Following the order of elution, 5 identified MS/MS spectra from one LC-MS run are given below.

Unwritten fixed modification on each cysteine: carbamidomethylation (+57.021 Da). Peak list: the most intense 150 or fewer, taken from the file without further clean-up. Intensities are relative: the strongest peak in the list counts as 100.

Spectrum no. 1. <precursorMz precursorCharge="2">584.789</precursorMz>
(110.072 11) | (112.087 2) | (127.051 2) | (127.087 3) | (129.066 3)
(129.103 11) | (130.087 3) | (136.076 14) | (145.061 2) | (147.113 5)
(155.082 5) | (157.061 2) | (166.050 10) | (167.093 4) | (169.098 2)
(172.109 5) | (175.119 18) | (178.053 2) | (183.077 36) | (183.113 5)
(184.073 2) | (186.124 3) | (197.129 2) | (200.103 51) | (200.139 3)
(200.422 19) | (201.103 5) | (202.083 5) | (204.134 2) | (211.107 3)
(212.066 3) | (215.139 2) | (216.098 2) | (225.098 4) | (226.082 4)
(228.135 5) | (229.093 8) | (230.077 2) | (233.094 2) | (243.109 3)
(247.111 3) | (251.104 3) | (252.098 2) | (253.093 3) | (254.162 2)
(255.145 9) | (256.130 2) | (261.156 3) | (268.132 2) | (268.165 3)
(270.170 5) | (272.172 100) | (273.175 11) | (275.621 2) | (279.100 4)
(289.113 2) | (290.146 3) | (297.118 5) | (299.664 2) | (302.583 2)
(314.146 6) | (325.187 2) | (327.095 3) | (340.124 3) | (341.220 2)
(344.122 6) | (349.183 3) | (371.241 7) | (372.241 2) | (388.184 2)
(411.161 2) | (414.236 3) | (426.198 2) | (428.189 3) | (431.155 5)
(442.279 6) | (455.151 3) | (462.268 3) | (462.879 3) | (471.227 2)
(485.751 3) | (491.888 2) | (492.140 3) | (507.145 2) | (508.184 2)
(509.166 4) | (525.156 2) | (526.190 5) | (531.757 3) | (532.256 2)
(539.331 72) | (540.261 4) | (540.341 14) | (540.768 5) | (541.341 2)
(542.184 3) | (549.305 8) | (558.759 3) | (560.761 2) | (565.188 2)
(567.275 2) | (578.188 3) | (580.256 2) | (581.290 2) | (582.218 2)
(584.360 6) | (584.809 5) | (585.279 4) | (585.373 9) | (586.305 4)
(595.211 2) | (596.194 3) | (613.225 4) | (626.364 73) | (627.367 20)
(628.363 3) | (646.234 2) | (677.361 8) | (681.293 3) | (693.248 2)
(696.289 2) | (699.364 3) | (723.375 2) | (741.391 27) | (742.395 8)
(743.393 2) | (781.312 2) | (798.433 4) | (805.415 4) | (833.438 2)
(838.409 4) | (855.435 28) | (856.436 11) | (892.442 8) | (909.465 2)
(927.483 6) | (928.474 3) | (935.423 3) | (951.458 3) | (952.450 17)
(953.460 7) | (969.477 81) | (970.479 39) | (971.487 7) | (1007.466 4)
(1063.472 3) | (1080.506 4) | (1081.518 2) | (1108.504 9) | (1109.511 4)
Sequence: AQNNDSPAVPR
Posterior probability: 99%
PTMs: none
Share of listed intensity explained: 66%
Order not shown by the fragments: A1-Q2
Assigned peaks:
175.119,y1
272.172,y2
371.241,y3
442.279,y4
539.331,y5
270.170,y5++
626.364,y6
741.391,y7
855.435,y8
969.477,y9
200.103,b2
314.146,b3
428.189,b4
254.162,y2-H2O
255.145,y2-NH3
723.375,y7-H2O
838.409,y8-NH3
951.458,y9-H2O
952.450,y9-NH3
1080.506,y10-NH3
540.261,y10-H2O++
183.077,b2-NH3
297.118,b3-NH3
411.161,b4-NH3
526.190,b5-NH3
613.225,b6-NH3
781.312,b8-NH3
172.109,a2
169.098,internal PA
197.129,internal VP
202.083,internal ND-CO
229.093,internal NN
230.077,internal ND
243.109,internal QN
256.130,internal SPA
268.165,internal PAV
344.122,internal NND
431.155,internal NNDS
112.087,imm. R-NH3
273.175,y2 M+1
372.241,y3 M+1
540.768,y10-H2O++ M+1
627.367,y6 M+1
742.395,y7 M+1
743.393,y7 M+2
856.436,y8 M+1
953.460,y9-NH3 M+1
970.479,y9 M+1
971.487,y9 M+2
1081.518,y10-NH3 M+1

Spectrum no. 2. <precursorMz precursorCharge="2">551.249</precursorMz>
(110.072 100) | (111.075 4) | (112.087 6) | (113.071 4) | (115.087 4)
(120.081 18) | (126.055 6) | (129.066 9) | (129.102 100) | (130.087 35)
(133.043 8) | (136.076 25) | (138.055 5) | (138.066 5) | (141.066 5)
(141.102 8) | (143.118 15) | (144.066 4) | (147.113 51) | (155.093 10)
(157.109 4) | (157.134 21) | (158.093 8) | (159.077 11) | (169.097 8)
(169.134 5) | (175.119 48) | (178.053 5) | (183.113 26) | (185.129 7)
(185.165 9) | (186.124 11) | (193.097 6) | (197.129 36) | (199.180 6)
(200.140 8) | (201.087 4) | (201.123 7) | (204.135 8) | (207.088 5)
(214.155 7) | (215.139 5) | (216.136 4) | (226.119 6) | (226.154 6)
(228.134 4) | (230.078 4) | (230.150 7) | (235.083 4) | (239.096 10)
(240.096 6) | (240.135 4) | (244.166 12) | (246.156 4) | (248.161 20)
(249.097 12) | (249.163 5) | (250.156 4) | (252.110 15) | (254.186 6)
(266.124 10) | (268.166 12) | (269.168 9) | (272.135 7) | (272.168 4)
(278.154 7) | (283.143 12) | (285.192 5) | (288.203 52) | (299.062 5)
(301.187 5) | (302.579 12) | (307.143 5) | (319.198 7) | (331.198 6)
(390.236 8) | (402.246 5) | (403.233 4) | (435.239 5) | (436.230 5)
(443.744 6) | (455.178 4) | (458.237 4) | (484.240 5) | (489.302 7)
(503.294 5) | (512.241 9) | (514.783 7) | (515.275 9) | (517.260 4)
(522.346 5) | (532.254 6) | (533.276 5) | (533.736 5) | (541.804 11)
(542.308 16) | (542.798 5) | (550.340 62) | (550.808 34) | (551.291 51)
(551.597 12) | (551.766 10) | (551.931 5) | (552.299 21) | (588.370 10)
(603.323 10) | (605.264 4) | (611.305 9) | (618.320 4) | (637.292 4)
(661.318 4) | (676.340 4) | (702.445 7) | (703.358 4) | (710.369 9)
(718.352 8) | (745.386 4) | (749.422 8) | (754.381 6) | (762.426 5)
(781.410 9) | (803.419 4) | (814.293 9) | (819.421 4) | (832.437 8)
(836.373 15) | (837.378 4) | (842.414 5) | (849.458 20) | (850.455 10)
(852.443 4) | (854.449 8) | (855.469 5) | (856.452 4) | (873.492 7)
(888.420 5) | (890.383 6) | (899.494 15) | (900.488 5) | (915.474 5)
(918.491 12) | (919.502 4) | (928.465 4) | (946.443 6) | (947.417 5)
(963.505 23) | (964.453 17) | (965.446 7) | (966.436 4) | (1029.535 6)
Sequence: HQCCIDLR
Posterior probability: 98%
PTMs: only the fixed ones
Share of listed intensity explained: 18%
Order not shown by the fragments: H1-Q2, C4-I5
Assigned peaks:
175.119,y1
288.203,y2
403.233,y3
676.340,y5
836.373,y6
266.124,b2
814.293,b6
157.109,y1-H2O
158.093,y1-NH3
947.417,y7-NH3
249.097,b2-NH3
110.072,imm. H
112.087,imm. R-NH3
133.043,imm. C(cam)
111.075,imm. H M+1
837.378,y6 M+1

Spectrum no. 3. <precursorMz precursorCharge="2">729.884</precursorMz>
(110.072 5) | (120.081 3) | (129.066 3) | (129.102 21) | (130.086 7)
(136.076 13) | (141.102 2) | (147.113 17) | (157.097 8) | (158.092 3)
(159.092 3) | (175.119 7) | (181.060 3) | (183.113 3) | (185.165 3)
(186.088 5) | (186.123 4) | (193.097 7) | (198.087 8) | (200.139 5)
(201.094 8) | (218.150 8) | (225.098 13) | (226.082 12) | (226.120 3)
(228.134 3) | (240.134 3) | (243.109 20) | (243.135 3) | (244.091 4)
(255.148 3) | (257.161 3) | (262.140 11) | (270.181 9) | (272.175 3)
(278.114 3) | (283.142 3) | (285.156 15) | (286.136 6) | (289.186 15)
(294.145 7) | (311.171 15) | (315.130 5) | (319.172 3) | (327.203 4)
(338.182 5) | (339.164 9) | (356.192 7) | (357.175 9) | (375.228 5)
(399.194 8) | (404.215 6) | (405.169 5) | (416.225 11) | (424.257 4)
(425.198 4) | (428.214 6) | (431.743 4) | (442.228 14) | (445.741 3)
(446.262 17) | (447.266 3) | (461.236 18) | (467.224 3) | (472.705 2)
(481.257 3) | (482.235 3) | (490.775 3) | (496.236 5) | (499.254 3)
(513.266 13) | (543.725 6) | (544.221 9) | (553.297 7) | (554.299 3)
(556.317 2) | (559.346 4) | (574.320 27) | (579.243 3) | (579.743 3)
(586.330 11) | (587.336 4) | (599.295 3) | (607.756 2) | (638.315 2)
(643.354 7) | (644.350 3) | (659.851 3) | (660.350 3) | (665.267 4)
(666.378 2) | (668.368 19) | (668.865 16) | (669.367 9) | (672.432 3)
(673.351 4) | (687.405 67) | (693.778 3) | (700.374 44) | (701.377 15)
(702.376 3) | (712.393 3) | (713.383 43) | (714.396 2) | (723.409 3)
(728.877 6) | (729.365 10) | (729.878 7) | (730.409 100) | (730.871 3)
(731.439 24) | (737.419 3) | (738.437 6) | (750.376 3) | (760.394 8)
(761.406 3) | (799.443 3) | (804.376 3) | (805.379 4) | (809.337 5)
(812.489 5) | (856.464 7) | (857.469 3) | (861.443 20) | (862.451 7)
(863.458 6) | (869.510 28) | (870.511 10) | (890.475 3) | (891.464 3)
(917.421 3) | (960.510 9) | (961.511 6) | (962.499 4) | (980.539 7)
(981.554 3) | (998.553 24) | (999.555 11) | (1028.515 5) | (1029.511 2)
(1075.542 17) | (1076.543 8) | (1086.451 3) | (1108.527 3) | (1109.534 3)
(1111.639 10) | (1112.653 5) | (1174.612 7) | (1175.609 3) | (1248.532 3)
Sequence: VGQVDVTSSPGLSGR
Posterior probability: 90%
PTMs: none
Share of listed intensity explained: 14%
Order not shown by the fragments: V1-G2, P10-L12, S13-G14
Assigned peaks:
175.119,y1
319.172,y3
586.330,y6
760.394,y8
861.443,y9
960.510,y10
1075.542,y11
1174.612,y12
157.097,b2
285.156,b3
499.254,b5
158.092,y1-NH3
129.102,a2
257.161,a3
729.878,precursor++
587.336,y6 M+1
862.451,y9 M+1
863.458,y9 M+2
961.511,y10 M+1
1076.543,y11 M+1
1175.609,y12 M+1

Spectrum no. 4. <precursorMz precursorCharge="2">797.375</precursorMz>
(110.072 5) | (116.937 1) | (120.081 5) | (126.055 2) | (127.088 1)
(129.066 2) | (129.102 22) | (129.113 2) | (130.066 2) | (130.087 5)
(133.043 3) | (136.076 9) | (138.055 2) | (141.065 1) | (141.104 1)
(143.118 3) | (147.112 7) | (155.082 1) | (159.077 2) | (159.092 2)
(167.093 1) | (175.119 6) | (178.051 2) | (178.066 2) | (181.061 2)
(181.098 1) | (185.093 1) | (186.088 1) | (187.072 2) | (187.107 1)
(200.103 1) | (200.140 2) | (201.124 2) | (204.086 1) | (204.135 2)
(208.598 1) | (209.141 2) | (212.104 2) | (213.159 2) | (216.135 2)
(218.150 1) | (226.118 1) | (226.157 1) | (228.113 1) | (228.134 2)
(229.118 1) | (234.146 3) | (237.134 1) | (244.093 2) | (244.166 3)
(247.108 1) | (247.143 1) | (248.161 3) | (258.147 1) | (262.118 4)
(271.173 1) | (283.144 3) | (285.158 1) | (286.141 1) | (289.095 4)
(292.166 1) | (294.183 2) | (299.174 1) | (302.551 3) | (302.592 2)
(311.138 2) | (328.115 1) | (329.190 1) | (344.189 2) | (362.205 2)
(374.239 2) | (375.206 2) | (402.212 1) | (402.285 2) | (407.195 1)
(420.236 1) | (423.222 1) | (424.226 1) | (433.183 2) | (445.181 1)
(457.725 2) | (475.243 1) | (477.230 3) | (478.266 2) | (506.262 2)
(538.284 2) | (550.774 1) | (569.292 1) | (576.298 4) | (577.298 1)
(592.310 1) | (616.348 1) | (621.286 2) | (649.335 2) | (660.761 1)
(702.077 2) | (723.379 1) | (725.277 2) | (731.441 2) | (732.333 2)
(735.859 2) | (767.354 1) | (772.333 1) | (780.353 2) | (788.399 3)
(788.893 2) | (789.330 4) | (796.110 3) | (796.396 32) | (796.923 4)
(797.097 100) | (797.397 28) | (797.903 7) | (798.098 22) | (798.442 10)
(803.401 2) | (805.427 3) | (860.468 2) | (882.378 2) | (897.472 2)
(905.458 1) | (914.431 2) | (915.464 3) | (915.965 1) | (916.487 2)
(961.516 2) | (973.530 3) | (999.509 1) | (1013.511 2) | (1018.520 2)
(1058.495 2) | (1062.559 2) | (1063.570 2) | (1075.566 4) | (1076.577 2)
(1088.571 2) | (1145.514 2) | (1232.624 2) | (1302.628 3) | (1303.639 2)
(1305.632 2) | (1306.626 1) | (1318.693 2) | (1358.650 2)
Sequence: CQNETGVSDELLTK
Posterior probability: 90%
PTMs: only the fixed ones
Share of listed intensity explained: 13%
Order not shown by the fragments: C1-Q2, N3-E4, G6-V7, S8-L12
Assigned peaks:
147.112,y1
248.161,y2
805.427,y7
961.516,y9
1062.559,y10
1305.632,y12
289.095,b2
789.330,b7
129.102,y1-H2O
130.087,y1-NH3
788.399,y7-NH3
133.043,a1
1063.570,y10 M+1
1306.626,y12 M+1

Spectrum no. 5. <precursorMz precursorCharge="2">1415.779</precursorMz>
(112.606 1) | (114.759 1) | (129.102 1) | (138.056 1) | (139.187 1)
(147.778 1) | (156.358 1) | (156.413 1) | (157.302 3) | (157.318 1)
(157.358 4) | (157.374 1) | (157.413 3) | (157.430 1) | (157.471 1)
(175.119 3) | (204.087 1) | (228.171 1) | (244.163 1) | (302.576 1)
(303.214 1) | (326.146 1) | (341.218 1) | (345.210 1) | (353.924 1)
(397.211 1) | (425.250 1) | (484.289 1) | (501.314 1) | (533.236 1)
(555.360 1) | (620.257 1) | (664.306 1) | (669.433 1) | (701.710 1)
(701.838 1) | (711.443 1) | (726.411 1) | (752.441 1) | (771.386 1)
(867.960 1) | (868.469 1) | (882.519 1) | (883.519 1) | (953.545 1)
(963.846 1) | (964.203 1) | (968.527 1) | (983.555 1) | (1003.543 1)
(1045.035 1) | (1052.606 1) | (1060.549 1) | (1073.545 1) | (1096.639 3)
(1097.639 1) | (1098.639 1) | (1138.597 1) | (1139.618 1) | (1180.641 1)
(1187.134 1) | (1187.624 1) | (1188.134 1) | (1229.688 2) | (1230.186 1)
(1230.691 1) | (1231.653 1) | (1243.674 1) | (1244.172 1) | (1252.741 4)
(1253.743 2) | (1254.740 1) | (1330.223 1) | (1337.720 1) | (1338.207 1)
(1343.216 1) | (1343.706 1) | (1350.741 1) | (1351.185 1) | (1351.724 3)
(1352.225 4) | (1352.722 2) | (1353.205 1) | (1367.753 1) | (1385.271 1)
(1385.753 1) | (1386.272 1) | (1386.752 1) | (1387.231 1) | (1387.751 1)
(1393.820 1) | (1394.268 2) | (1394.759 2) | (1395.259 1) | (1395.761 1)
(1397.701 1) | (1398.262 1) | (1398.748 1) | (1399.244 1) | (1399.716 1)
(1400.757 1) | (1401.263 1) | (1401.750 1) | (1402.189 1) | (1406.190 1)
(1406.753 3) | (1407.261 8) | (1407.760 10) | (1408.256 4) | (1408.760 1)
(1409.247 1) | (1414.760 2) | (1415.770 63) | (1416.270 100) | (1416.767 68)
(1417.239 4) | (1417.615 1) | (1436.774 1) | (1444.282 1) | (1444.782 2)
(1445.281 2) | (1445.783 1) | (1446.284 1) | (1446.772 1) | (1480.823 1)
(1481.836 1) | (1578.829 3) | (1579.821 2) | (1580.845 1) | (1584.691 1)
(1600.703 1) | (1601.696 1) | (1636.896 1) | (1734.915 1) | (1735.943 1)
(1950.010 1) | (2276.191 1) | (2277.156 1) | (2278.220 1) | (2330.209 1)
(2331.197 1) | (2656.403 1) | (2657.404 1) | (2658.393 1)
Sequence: VVISRPTGPSGQGNLDISVAGPNIPTKR
Posterior probability: 90%
PTMs: none
Share of listed intensity explained: 78%
Order not shown by the fragments: V1-R5, P6-N14, I17-S18, P22-I24, P25-T26
Assigned peaks:
175.119,y1
303.214,y2
501.314,y4
882.519,y8
953.545,y9
1052.606,y10
1252.741,y12
1367.753,y13
1480.823,y14
2276.191,y23
1138.597,y23++
555.360,b5
1578.829,b16
1003.543,b21++
2330.209,b24
2656.403,b27
484.289,y4-NH3
1350.741,y13-NH3
1406.753,precursor-H2O++
1407.261,precursor-NH3++
1415.770,precursor++
883.519,y8 M+1
1253.743,y12 M+1
1254.740,y12 M+2
1407.760,precursor-NH3++ M+1
1408.256,precursor-NH3++ M+2
1408.760,precursor-NH3++ M+3
1416.270,precursor++ M+1
1416.767,precursor++ M+2
1481.836,y14 M+1
1579.821,b16 M+1
2331.197,b24 M+1
2657.404,b27 M+1
2658.393,b27 M+2

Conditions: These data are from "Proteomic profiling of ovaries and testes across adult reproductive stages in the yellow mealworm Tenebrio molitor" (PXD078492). organism=Tenebrio molitor. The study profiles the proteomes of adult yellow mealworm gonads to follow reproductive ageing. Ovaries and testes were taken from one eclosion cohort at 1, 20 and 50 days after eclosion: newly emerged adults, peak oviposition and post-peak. Digestion enzyme: trypsin. The spectra come from Q Exactive HF, and fragmentation was by HCD.